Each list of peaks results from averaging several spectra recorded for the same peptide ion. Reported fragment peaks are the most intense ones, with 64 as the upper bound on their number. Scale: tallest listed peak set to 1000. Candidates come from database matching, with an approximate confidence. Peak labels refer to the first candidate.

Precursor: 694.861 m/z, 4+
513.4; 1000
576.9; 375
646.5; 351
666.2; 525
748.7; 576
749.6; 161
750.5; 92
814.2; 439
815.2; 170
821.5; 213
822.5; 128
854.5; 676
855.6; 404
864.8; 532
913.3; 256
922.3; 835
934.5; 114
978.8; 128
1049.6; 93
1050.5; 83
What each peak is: 513.4 = y4, 748.7 = y12++, 814.2 = y13++ +M, 864.8 = y14++ +T, 576.9 = y14+++, 922.3 = y15++ +D, 978.8 = y16++ +L, 821.5 = b7, 934.5 = b8 +L, 1049.6 = b9 +D, 913.3 = y15-H2O++, 822.5 = b7 13C
Proposed peptides:
1) GRT(ph)LIEALDTMEPPKRPYDKPLR - medium, 80%
2) GRTLIEALDT(ph)MEPPKRPYDKPLR - very low, 10%
Localization is not certain.

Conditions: The sample was taken from Plasmodium falciparum. Peptides were fragmented with CID. MS2 resolution: low (0.5 m/z tolerance).